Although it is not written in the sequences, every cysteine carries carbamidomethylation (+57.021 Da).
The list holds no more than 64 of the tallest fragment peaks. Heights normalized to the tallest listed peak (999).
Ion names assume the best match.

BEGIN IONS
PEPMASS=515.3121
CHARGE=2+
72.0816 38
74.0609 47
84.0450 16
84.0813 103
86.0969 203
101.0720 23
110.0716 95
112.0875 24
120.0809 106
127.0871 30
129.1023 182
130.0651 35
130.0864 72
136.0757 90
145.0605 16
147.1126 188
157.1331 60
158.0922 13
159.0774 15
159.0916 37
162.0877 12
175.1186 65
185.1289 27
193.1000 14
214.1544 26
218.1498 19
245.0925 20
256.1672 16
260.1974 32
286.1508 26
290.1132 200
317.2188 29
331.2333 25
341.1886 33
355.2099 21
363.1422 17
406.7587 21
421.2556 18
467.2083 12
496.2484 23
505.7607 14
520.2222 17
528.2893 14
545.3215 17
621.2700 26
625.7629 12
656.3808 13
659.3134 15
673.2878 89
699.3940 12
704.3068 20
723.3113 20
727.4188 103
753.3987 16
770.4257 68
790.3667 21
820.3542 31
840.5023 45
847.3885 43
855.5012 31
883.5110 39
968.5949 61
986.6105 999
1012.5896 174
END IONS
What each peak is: 84.0813 immonium K-NH3 | 86.0969 immonium L/I | 112.0875 immonium R-NH3 | 129.1023 y1-H2O | 130.0864 y1-NH3 | 147.1126 y1 | 260.1974 y2 | 331.2333 y3 | 341.1886 b6-H2O 2+ | 528.2893 b5 | 699.3940 b6 | 753.3987 b7-NH3 | 770.4257 b7 | 855.5012 y8-H2O | 883.5110 b8
Best candidate: RNLGSK[+43.0058]AIK
Confidence in the match: 0.85
Mods: carbamylation on K6
Molecular formula: C43H80N16O13
Mass error: +0.6 ppm
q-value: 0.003
Protein match: Phosphoenolpyruvate synthase (ppsA, Q02KR1)
Residues: 253-261
Taxon: Pseudomonas aeruginosa
Order not fixed by the main ion series: R1-S5

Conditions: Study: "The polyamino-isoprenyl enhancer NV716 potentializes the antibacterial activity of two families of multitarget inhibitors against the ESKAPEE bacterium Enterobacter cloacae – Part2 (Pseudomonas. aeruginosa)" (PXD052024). The sample material stems from Pseudomonas aeruginosa BWHPSA046. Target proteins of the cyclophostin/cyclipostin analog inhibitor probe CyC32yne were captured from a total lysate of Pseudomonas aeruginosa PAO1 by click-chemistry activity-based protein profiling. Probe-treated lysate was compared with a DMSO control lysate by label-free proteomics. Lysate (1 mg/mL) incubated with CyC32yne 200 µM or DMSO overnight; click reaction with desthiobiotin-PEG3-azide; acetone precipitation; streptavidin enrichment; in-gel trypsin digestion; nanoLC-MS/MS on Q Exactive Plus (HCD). Sample conditions: strain: PAO1; material: total cell lysate; extract: streptavidin enrichment of desthiobiotin-clicked proteins. Protease used: trypsin. Spectra were acquired on Q Exactive Plus. Note that fragments of known charge are reported as if singly charged.